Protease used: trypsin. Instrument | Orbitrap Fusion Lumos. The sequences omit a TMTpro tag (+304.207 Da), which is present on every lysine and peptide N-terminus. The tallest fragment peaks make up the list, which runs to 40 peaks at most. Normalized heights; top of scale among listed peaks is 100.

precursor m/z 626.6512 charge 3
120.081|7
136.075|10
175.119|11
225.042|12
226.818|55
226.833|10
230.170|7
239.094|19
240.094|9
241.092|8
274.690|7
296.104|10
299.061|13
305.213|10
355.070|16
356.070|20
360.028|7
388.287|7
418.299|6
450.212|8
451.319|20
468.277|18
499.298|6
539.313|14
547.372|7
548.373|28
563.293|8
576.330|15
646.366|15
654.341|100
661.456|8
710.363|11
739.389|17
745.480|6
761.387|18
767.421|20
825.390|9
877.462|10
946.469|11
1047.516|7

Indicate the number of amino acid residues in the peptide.
It contains 13 residues.

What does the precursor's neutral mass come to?
(m/z − 1.00728) × 3 = 1876.932 Da.

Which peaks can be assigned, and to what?
120.08 → immonium F
136.08 → immonium Y
175.12 → y1
305.21 → cleaved tag
450.21 → y3
468.28 → b1
499.30 → y4-64
539.31 → b2
563.29 → y4
646.37 → y5-64
654.34 → b3
710.36 → y5
761.39 → y6-64
767.42 → b4
825.39 → y6
946.47 → y8-64
1047.52 → y9-64

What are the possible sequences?
YADITGQDFLM[+15.9949]QR
Conf.: 0.99